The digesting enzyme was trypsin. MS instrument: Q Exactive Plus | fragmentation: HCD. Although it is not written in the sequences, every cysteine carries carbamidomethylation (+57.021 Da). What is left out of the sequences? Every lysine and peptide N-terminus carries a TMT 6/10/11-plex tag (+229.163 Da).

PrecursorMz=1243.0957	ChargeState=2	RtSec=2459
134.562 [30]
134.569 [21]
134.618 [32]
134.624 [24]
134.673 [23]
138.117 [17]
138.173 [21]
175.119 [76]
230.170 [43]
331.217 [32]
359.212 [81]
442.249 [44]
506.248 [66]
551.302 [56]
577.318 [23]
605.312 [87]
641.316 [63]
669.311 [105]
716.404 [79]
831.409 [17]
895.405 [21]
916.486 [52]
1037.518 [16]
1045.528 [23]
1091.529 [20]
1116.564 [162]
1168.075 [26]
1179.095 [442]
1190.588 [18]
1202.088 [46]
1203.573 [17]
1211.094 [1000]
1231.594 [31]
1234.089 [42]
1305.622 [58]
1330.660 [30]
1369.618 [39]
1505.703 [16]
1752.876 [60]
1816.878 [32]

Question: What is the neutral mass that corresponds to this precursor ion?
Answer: It is 2484.177 Da, since (m/z − 1.00728) × 2 gives that value.

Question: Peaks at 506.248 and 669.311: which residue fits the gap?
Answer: Gap: 163.063 | Match: tyrosine (Y) | Residue mass: 163.063

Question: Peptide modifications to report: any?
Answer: Yes. To be listed: oxidation on M2 and oxidation on M6.

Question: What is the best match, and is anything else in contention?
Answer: EM[Oxidation]YPEM[Oxidation]IVDAEAEGATQALR
Reliability: 99%
Runners-up: none

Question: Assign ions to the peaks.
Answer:
175.12  y1
230.17  cleaved tag
331.22  a1
359.21  b1
442.25  b2-CH4SO
506.25  b2
605.31  b3-CH4SO
641.32  a3
669.31  b3
716.40  y7
831.41  b5-CH4SO
895.41  b5
916.49  y9
1045.53  y10
1091.53  b7-CH4SO
1116.56  y11
1190.59  b8-CH4SO
1211.09  parent-CH4SO^2
1231.59  y12
1234.09  parent-H2O^2
1305.62  b9-CH4SO
1330.66  y13
1369.62  b9
1505.70  b11-CH4SO
1752.88  y17-CH4SO
1816.88  y17